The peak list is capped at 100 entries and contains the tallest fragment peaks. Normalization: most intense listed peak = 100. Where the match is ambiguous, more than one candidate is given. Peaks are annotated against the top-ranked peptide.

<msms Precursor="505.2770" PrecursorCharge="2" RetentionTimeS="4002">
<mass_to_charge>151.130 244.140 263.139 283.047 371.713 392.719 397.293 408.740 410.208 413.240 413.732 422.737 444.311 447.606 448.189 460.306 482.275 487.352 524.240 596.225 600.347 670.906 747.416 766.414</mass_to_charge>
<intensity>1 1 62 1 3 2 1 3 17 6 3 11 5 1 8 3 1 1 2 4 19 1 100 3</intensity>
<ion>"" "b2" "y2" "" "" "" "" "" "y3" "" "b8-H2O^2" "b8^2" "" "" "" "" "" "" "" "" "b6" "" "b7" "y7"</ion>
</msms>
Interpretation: SRLGSVFPF
Match confidence: 98%
Modifications: none
Mass error: +0.2 ppm
Intensity explained: 83%
Organism: Homo sapiens
Neutral mass: 1008.539 Da

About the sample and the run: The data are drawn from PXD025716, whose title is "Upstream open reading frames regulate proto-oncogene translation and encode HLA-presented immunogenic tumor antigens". Taxonomy: Homo sapiens. Experimental condition: material: CD34-enriched hematopoietic progenitor cells from mobilized blood; clinical group: benign (no hematological malignancy); extract: HLA class I peptides (W6/32 immunoaffinity); method: nano-LC-MS/MS, Orbitrap Fusion Lumos, CID, positive. The analysis was done without digesting the sample with a protease. How were the ions fragmented? By CID.